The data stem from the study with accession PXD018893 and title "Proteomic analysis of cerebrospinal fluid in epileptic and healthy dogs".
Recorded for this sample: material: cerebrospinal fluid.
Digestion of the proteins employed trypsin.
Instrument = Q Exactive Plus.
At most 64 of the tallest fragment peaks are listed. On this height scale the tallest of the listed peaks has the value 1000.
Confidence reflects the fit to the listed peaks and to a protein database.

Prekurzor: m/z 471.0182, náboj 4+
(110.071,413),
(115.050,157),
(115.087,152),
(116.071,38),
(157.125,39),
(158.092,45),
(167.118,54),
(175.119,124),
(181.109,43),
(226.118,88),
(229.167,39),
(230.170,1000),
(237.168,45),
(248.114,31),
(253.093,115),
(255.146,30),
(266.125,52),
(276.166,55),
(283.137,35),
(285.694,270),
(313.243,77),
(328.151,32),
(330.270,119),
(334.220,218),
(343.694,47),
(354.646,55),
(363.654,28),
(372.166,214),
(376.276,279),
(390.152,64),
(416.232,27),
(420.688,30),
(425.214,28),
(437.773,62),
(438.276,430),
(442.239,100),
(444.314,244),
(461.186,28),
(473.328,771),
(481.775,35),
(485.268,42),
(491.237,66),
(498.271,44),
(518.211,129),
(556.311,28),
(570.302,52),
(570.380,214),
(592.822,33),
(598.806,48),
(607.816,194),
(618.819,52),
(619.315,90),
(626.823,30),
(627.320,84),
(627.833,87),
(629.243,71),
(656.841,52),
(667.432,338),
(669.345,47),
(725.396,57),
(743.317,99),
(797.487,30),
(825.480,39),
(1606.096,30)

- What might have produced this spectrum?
  GGK[+229.1629]PQGAHHDPPPK[+229.1629] (confidence 99%)

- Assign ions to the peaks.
  * 376.276 = y1
* 473.328 = y2
* 237.168 = y2^2
* 570.380 = y3
* 285.694 = y3^2
* 667.432 = y4
* 334.220 = y4^2
* 592.822 = y9^2
* 115.050 = b2
* 825.480 = b7
* 481.775 = b8^2
* 607.816 = b10^2
* 598.806 = b10-H2O^2
* 444.314 = a3
* 797.487 = a7
* 226.118 = internal PQ
* 253.093 = internal HD
* 266.125 = internal GAH
* 283.137 = internal PQG
* 390.152 = internal HHD
* 461.186 = internal AHHD
* 491.237 = internal PQGAH
* 110.071 = immonium H
* 230.170 = cleaved tag

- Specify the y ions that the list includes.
  y1, y2, y3, y4 and y9.

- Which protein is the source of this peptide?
  G protein-coupled receptor 37 (GPR37, A0A8C0RKU2), residues 186 to 199.

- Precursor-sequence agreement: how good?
  The expected m/z is 471.0178, making the error +0.8 ppm.

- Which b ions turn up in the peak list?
  b2, b7, b8 and b10.